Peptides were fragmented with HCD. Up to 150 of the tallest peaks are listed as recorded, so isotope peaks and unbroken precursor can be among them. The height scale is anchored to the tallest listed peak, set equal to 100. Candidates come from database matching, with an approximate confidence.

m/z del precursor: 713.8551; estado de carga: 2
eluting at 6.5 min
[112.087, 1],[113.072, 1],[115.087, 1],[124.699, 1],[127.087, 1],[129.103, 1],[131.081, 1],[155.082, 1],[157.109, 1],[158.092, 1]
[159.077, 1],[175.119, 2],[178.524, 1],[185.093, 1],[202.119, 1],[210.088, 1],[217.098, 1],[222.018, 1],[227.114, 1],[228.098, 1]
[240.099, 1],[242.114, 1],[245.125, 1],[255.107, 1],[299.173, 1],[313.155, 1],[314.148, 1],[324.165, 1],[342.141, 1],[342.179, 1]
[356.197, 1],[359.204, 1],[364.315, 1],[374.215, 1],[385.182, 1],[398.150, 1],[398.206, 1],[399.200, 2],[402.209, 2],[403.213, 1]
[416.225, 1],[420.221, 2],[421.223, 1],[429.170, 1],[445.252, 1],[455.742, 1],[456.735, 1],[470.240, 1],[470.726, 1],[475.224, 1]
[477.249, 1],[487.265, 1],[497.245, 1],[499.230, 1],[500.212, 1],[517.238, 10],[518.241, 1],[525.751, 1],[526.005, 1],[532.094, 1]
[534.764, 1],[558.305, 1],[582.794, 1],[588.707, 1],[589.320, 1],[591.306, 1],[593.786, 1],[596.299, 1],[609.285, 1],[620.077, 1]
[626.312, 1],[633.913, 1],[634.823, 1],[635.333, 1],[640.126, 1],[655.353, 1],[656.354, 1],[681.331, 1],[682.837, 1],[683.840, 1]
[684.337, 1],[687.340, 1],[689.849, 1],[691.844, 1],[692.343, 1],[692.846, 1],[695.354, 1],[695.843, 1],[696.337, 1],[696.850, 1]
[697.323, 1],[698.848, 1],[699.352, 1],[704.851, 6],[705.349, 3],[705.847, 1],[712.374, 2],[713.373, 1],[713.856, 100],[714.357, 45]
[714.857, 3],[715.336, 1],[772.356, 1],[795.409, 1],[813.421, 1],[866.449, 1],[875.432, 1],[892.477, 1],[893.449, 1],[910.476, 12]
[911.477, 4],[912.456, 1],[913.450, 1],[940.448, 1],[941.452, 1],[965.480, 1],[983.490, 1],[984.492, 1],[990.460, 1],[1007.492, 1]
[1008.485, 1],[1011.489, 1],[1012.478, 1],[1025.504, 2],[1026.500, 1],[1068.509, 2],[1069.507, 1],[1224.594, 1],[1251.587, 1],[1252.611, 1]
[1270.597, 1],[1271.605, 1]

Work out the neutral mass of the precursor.
With 1.00728 as the proton mass, (m/z − 1.00728) × 2 = 1425.696 Da.

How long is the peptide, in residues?
Residues: 15.

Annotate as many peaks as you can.
175.119 = y_1; 359.204 = y_3; 416.225 = y_4; 487.265 = y_5; 558.305 = y_6; 655.353 = y_7; 813.421 = y_9; 910.476 = y_10; 455.742 = y_10²⁺; 1025.504 = y_11; 591.306 = y_12²⁺; 634.823 = y_13²⁺; 159.077 = b_2; 402.209 = b_4; 517.238 = b_5; 772.356 = b_8; 940.448 = b_10; 470.726 = b_10²⁺; 1011.489 = b_11; 1068.509 = b_12; 534.764 = b_12²⁺; 157.109 = y_1-H2O; 158.092 = y_1-NH3; 245.125 = y_2-NH3; 342.179 = y_3-NH3; 399.200 = y_4-NH3; 470.240 = y_5-NH3; 695.354 = y_8-NH3; 795.409 = y_9-H2O; 398.206 = y_9-H2O²⁺; 893.449 = y_10-NH3; 1007.492 = y_11-H2O; 582.794 = y_12-NH3²⁺; 626.312 = y_13-NH3²⁺; 228.098 = b_3-H2O; 385.182 = b_4-NH3; 499.230 = b_5-H2O; 500.212 = b_5-NH3; 697.323 = b_7-H2O; 497.245 = b_11-H2O²⁺; 525.751 = b_12-H2O²⁺; 131.081 = a_2; 374.215 = a_4; 912.456 = a_10; 983.490 = a_11; 704.851 = parent-H2O²⁺; 713.856 = parent²⁺; 127.087 = GP-CO internal; 155.082 = GP internal; 185.093 = PS internal; 242.114 = GPS internal; 112.087 = R-NH3 immonium; 403.213 = b_4 isotope; 518.241 = b_5 isotope; 656.354 = y_7 isotope; 705.349 = parent-H2O²⁺ isotope; 705.847 = parent-H2O²⁺ 2nd isotope; 714.357 = parent²⁺ isotope; 714.857 = parent²⁺ 2nd isotope; 911.477 = y_10 isotope; 941.452 = b_10 isotope; 984.492 = a_11 isotope; 1026.500 = y_11 isotope; 1069.507 = b_12 isotope

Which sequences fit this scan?
ASSRDPTGPAAGPSR (0.99)